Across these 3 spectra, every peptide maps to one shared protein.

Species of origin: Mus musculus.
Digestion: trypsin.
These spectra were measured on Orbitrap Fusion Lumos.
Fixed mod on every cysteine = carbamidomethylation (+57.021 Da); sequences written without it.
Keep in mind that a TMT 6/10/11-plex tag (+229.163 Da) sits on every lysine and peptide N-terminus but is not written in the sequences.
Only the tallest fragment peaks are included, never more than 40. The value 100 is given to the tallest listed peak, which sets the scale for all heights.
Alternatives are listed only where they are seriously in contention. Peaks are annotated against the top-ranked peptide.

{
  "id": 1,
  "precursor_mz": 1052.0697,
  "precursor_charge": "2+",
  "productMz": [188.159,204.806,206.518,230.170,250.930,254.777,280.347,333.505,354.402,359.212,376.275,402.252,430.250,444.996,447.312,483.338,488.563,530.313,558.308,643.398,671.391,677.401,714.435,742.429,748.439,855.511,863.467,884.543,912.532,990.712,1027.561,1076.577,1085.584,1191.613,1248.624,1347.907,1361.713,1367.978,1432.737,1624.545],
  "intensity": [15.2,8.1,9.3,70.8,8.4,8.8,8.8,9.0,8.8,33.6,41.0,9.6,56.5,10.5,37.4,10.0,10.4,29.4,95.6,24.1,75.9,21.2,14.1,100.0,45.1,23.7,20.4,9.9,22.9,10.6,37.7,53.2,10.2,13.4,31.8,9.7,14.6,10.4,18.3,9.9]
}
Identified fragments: y1 +K at 376.28, y2 +A at 447.31, y4 +TE at 677.40, y5 +A at 748.44, y6 +D at 863.47, y9 +AAA at 1076.58, y10 +N[+0.9840] at 1191.61, y11 +G at 1248.62, y12 +L at 1361.71, y13 +A at 1432.74, b1 +E at 359.21, b2 +A at 430.25, b3 +Q at 558.31, b4 +L at 671.39, b5 +A at 742.43, b6 +L at 855.51, b7 +G at 912.53, b8 +N[+0.9840] at 1027.56, a2 at 402.25, a3 at 530.31, a4 at 643.40, a5 at 714.44, a7 at 884.54, cleaved tag at 230.17
Proposed peptide: EAQLALGN[+0.9840]AAADATEAK (secure)

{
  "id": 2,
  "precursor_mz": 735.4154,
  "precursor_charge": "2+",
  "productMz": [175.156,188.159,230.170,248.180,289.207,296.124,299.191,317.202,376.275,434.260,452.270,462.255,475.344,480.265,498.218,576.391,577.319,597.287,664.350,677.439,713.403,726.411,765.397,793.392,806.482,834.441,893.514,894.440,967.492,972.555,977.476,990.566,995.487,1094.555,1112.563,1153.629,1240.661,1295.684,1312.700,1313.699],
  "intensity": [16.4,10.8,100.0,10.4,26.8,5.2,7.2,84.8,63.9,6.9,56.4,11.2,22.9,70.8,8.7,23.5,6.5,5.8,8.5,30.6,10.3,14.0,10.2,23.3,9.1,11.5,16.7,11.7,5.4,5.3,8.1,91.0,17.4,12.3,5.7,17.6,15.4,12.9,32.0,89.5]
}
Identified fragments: y1 +K at 376.28, y2 +V at 475.34, y3 +T at 576.39, y4 +T at 677.44, y5 +E at 806.48, y6 +S at 893.51, y7 +P at 990.57, y8 +Y at 1153.63, b1 +S at 317.20, b2 +Y at 480.27, b3 +P at 577.32, b4 +S at 664.35, b5 +E at 793.39, b6 +T at 894.44, b7 +T at 995.49, b8 +V at 1094.56, y7-H2O at 972.56, b2-H2O at 462.26, b7-H2O at 977.48, a1 at 289.21, a2 at 452.27, a5 at 765.40, a7 at 967.49, prec-H2O++ at 726.41, cleaved tag at 230.17
Proposed peptide: SYPSETTVK (secure)

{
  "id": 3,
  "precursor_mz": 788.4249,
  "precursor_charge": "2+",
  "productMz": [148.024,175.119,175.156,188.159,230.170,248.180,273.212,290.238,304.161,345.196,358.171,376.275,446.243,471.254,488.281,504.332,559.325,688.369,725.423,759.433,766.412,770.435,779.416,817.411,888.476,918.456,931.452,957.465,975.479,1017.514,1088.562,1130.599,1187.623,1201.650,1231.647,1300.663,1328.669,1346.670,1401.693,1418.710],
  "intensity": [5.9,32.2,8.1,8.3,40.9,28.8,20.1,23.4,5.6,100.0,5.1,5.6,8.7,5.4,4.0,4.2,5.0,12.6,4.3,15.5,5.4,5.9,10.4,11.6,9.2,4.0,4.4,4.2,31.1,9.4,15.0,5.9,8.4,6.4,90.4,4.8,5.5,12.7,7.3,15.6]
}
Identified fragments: y1 +R at 175.12, y2 +E at 304.16, y4 +LA at 488.28, y7 +TGI at 759.43, y8 +E at 888.48, y9 +E at 1017.51, y10 +I at 1130.60, y11 +T at 1231.65, b1 +N[+0.9840] at 345.20, b2 +T at 446.24, b3 +I at 559.33, b4 +E at 688.37, b5 +E at 817.41, b6 +T at 918.46, b7 +G at 975.48, b8 +I at 1088.56, b9 +L at 1201.65, y3-NH3 at 358.17, y4-NH3 at 471.25, b7-H2O at 957.47, prec-H2O++ at 779.42, cleaved tag at 230.17
Proposed peptide: N[+0.9840]TIEETGILAER (secure)

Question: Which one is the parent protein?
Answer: Laminin subunit gamma-1 (Lamc1, P02468).